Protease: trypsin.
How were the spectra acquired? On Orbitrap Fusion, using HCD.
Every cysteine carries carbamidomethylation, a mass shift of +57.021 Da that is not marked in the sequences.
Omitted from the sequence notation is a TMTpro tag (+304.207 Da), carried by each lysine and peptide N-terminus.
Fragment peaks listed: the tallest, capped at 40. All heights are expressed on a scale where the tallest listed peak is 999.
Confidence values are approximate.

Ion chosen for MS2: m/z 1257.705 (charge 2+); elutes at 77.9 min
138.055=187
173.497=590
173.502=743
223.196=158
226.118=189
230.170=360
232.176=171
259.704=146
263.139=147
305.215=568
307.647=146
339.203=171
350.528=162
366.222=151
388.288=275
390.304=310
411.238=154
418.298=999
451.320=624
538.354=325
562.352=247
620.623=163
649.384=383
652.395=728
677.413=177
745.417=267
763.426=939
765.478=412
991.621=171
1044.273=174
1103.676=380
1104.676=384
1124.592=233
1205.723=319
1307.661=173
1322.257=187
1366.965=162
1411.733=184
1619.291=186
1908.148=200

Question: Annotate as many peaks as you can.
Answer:
451.320  y1 +K
538.354  y2 +S
652.395  y3 +N
765.478  y4 +I
1103.676  y7 +PQI
418.298  b1 +L
562.352  b3 +SG
649.384  b4 +S
763.426  b5 +N
1124.592  b8 +PYT
1411.733  b11 +SVT
745.417  b5-H2O
390.304  a1
226.118  int(PQ)
339.203  int(PQI)
305.215  intact tag
1104.676  y7 isotope

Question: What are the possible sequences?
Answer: LSGSNPYTSVTPQIINSK
Certainty: 99%